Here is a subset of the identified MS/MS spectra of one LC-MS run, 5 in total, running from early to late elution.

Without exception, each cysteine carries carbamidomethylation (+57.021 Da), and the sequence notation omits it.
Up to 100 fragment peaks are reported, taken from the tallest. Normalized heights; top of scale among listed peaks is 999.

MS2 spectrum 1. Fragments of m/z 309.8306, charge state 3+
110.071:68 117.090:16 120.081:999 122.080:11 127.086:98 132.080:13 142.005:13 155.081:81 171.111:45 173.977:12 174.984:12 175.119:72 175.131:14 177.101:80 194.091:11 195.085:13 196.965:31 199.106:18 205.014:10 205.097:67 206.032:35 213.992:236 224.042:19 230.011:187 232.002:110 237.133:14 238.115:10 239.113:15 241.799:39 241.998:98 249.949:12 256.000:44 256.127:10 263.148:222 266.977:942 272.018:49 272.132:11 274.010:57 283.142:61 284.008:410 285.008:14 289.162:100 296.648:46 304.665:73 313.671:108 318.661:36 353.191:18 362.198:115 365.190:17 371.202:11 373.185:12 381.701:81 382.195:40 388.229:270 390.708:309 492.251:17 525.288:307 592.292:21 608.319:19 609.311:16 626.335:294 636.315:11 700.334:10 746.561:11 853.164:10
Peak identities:
m/z 175.12: y1 +R
m/z 289.16: y2 +N
m/z 388.23: y3 +V
m/z 525.29: y4 +H
m/z 263.15: y4^2
m/z 626.34: y5 +T
m/z 313.67: y5^2
m/z 362.20: y6^2 +P
m/z 241.80: y6^3
m/z 390.71: y7^2 +G
m/z 205.10: b2 +FG
m/z 272.13: y2-NH3
m/z 371.20: y3-NH3
m/z 608.32: y5-H2O
m/z 609.31: y5-NH3
m/z 304.67: y5-H2O^2
m/z 353.19: y6-H2O^2
m/z 381.70: y7-H2O^2
m/z 382.20: y7-NH3^2
m/z 177.10: a2
m/z 127.09: internal GP-CO
m/z 155.08: internal GP
m/z 171.11: internal PT-CO
m/z 199.11: internal PT
m/z 237.13: internal HV
m/z 239.11: internal TH
m/z 256.13: internal GPT
m/z 110.07: imm. H
m/z 120.08: imm. F
Candidate sequences: {"FGPTHVNR": "99%"}
Intensity explained: 58%
Neutral mass: 926.470 Da

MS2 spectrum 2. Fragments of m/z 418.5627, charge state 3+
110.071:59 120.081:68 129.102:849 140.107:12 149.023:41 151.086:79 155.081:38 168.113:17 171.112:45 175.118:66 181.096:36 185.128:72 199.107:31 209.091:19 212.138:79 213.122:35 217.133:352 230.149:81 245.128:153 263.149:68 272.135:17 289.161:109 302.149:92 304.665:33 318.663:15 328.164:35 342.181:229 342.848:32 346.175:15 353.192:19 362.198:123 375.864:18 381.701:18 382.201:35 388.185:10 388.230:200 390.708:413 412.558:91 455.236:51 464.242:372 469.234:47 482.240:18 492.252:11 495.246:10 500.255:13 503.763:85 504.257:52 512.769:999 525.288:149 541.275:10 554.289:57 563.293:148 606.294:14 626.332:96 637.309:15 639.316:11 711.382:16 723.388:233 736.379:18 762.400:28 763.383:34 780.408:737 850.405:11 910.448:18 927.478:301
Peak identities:
m/z 175.12: y1 +R
m/z 289.16: y2 +N
m/z 388.23: y3 +V
m/z 525.29: y4 +H
m/z 263.15: y4^2
m/z 626.33: y5 +T
m/z 723.39: y6 +P
m/z 362.20: y6^2
m/z 780.41: y7 +G
m/z 390.71: y7^2
m/z 927.48: y8 +F
m/z 464.24: y8^2
m/z 512.77: y9^2 +P
m/z 342.18: y9^3
m/z 563.29: y10^2 +T
m/z 375.86: y10^3
m/z 230.15: b2 +KT
m/z 272.14: y2-NH3
m/z 304.67: y5-H2O^2
m/z 353.19: y6-H2O^2
m/z 762.40: y7-H2O
m/z 763.38: y7-NH3
m/z 381.70: y7-H2O^2
m/z 910.45: y8-NH3
m/z 455.24: y8-H2O^2
m/z 503.76: y9-H2O^2
m/z 504.26: y9-NH3^2
m/z 554.29: y10-H2O^2
m/z 212.14: b2-H2O
m/z 213.12: b2-NH3
m/z 711.38: b7-H2O
m/z 412.56: parent-H2O^3
m/z 155.08: internal GP
m/z 171.11: internal TP-CO
m/z 181.10: internal TP-H2O
m/z 199.11: internal TP
m/z 217.13: internal PF-CO
m/z 245.13: internal PF
m/z 302.15: internal PFG
m/z 328.16: internal TPF-H2O
m/z 346.18: internal TPF
m/z 637.31: internal PFGPTH
m/z 110.07: imm. H
m/z 120.08: imm. F
Candidate sequences: {"KTPFGPTHVNR": "99%"}
Intensity explained: 82%
Neutral mass: 1252.666 Da

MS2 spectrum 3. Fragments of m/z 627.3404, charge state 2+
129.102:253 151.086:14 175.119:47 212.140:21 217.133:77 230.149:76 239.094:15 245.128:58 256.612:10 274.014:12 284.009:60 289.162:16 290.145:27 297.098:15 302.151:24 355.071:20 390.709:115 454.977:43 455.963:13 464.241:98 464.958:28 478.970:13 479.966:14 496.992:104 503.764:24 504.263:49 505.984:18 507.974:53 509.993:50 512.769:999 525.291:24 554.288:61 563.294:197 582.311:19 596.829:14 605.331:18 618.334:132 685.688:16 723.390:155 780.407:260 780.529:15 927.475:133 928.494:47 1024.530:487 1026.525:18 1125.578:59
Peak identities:
m/z 175.12: y1 +R
m/z 289.16: y2 +N
m/z 525.29: y4 +HV
m/z 723.39: y6 +PT
m/z 780.41: y7 +G
m/z 390.71: y7^2
m/z 927.48: y8 +F
m/z 464.24: y8^2
m/z 1024.53: y9 +P
m/z 512.77: y9^2
m/z 1125.58: y10 +T
m/z 563.29: y10^2
m/z 230.15: b2 +KT
m/z 503.76: y9-H2O^2
m/z 554.29: y10-H2O^2
m/z 212.14: b2-H2O
m/z 618.33: parent-H2O^2
m/z 217.13: internal PF-CO
m/z 245.13: internal PF
m/z 302.15: internal PFG
Candidate sequences: {"KTPFGPTHVNR": "99%"}
Intensity explained: 76%
Neutral mass: 1252.666 Da

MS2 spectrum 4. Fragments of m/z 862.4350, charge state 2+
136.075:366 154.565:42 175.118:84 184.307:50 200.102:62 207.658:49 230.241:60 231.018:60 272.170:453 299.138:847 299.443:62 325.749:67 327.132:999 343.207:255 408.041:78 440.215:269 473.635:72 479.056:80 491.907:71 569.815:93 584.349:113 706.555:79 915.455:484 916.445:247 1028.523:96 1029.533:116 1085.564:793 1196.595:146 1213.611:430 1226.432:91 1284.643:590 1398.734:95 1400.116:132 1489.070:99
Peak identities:
m/z 175.12: y1 +R
m/z 272.17: y2 +P
m/z 343.21: y3 +A
m/z 584.35: y5 +QL
m/z 915.46: y8 +SED
m/z 1028.52: y9 +L
m/z 1213.61: y11 +QG
m/z 1284.64: y12 +A
m/z 327.13: b2 +YY
m/z 440.22: b3 +I
m/z 1196.60: y11-NH3
m/z 299.14: a2
m/z 200.10: internal AQ
m/z 136.08: imm. Y
m/z 1029.53: y9 isotope
Candidate sequences: {"YYIAQGLSEDQLAPR": "99%"}
Intensity explained: 70%
Neutral mass: 1722.855 Da

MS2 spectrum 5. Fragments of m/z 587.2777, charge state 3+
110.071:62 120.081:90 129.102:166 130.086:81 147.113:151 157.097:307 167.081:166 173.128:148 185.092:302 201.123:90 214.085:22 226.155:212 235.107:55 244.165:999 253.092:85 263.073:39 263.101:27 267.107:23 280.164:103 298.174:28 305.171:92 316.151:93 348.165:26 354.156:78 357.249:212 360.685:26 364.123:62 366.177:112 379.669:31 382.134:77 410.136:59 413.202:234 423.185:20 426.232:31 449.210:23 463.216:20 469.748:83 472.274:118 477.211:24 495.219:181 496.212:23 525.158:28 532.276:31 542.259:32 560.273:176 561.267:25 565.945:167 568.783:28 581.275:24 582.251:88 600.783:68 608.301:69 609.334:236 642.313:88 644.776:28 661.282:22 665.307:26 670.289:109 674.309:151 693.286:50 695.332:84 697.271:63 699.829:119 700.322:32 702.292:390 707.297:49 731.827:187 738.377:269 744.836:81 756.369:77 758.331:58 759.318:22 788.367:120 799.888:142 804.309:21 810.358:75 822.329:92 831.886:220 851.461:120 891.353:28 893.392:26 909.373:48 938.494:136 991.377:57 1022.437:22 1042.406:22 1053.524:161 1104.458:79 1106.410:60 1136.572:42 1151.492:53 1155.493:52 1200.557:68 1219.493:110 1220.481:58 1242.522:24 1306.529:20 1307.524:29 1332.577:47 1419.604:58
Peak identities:
m/z 147.11: y1 +K
m/z 244.17: y2 +P
m/z 357.25: y3 +I
m/z 472.27: y4 +D
m/z 609.33: y5 +H
m/z 305.17: y5^2
m/z 738.38: y6 +E
m/z 851.46: y7 +L
m/z 426.23: y7^2
m/z 938.49: y8 +S
m/z 469.75: y8^2
m/z 1053.52: y9 +D
m/z 1200.56: y10 +M(+15.99)
m/z 600.78: y10^2
m/z 674.31: y11^2 +F
m/z 731.83: y12^2 +D
m/z 788.37: y13^2 +L
m/z 831.89: y14^2 +S
m/z 185.09: b2 +PS
m/z 298.17: b3 +L
m/z 413.20: b4 +D
m/z 560.27: b5 +F
m/z 707.30: b6 +M(+15.99)
m/z 822.33: b7 +D
m/z 909.37: b8 +S
m/z 1022.44: b9 +L
m/z 1151.49: b10 +E
m/z 644.78: b11^2 +H
m/z 702.29: b12^2 +D
m/z 129.10: y1-H2O
m/z 130.09: y1-NH3
m/z 226.16: y2-H2O
m/z 360.69: y6-H2O^2
m/z 568.78: y10-CH4SO^2
m/z 642.31: y11-CH4SO^2
m/z 665.31: y11-H2O^2
m/z 699.83: y12-CH4SO^2
m/z 756.37: y13-CH4SO^2
m/z 799.89: y14-CH4SO^2
m/z 167.08: b2-H2O
m/z 280.16: b3-H2O
m/z 542.26: b5-H2O
m/z 758.33: b7-CH4SO
m/z 804.31: b7-H2O
m/z 891.35: b8-H2O
m/z 693.29: b12-H2O^2
m/z 157.10: a2
m/z 532.28: a5
m/z 565.95: parent-CH4SO^3
m/z 581.28: parent-H2O^3
m/z 173.13: internal SL-CO
m/z 201.12: internal SL
m/z 235.11: internal DF-CO
m/z 253.09: internal HD
m/z 263.10: internal DF
m/z 267.11: internal EH
m/z 316.15: internal SLD
m/z 364.12: internal EHD-H2O
m/z 366.18: internal HDI
m/z 382.13: internal EHD
m/z 410.14: internal DFM(+15.99)
m/z 463.22: internal SLDF
m/z 495.22: internal LEHD
m/z 110.07: imm. H
m/z 120.08: imm. F
Candidate sequences: {"PSLDFM(+15.99)DSLEHDIPK": "99%"}
Intensity explained: 83%
Neutral mass: 1758.811 Da

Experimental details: Sample species: Homo sapiens. The experiment used HCD for fragmentation.